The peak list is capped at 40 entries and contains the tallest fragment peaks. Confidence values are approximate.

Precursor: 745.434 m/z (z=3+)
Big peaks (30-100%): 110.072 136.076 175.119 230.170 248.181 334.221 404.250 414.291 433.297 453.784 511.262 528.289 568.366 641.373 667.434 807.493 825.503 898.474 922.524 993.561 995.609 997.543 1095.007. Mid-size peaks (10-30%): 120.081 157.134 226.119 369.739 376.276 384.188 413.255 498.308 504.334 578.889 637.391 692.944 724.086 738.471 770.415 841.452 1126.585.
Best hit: (+229.16)-ALPGVASVAIEVGAEIPQQR
Confidence: 99%
Modified residues: a TMT 6/10/11-plex tag on the N-terminus | Formula: C96[13C]4H169N26[15N]O30 | Theoretical neutral mass: 2233.2633 Da | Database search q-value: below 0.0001 | Source protein: Iron-sulfur cluster carrier protein (Synpcc7942_1105, Q31P84) | Residues: 67-86 | Taxon: Synechococcus elongatus | Precursor neutral mass: 2233.280 Da | Order not shown by the fragments: A1-L2, P3-G4, V8-A9, P17-Q19
Marked peaks:
ion	m/z
y1	175.12
y4	528.29
y5	641.37
y6	770.42
y7	841.45
y8	898.47
y9	997.54
y10	1126.59
b2	414.29
b4	568.37
b5	667.43
b6	738.47
b7	825.50
b9	995.61
y4-NH3	511.26
b7-H2O	807.49
int PQ	226.12
cleaved tag	230.17

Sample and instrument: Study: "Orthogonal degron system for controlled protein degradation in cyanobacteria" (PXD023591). Source organism: Synechococcus elongatus PCC 7942 = FACHB-805. The study installs and optimizes an orthogonal degron system for inducible, controlled protein degradation in the cyanobacterium Synechococcus elongatus PCC 7942. Proteome-wide effects were assessed by TMT-labelled quantitative proteomics comparing uninduced cultures with cultures induced for 2 h and 4 h, three replicates each, all multiplexed in one run. The sample: strain: PCC 7942; method: TMT labelling, nanoLC-MS/MS Q Exactive HF-X, HCD DDA; mixed conditions: uninduced, 2 h induced, 4 h induced degron system (3 replicates each). Cleavage enzyme: trypsin.